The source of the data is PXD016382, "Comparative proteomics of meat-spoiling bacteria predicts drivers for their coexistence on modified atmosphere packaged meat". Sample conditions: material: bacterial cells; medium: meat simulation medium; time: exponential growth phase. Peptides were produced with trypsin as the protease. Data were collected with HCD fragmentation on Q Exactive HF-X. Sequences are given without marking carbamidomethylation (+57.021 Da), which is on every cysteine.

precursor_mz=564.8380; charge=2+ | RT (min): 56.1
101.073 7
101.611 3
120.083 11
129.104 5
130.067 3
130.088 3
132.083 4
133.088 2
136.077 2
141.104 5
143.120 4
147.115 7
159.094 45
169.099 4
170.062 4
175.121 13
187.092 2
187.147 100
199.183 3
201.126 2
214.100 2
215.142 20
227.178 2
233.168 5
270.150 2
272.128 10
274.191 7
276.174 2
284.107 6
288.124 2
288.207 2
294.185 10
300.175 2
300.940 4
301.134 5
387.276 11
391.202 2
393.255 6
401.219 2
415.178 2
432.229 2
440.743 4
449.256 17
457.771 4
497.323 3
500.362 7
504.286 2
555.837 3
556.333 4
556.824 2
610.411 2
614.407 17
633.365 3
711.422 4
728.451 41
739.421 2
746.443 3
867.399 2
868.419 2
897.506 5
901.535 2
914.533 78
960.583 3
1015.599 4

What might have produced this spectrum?
TLWNNLLVR (99%)

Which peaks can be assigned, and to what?
159.094	imm. W
175.121	y1+
187.147	a2+
199.183	int LL-CO
215.142	b2+
227.178	int LL
274.191	y2+
300.175	int LW
301.134	int WN
387.276	y3+
401.219	b3+
415.178	int WNN
449.256	y7-NH3++
457.771	y7++
500.362	y4+
555.837	precursor-H2O++
614.407	y5+
711.422	y6-NH3+
728.451	y6+
897.506	y7-NH3+
914.533	y7+

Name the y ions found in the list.
y1, y2, y3, y4, y5, y6 and y7.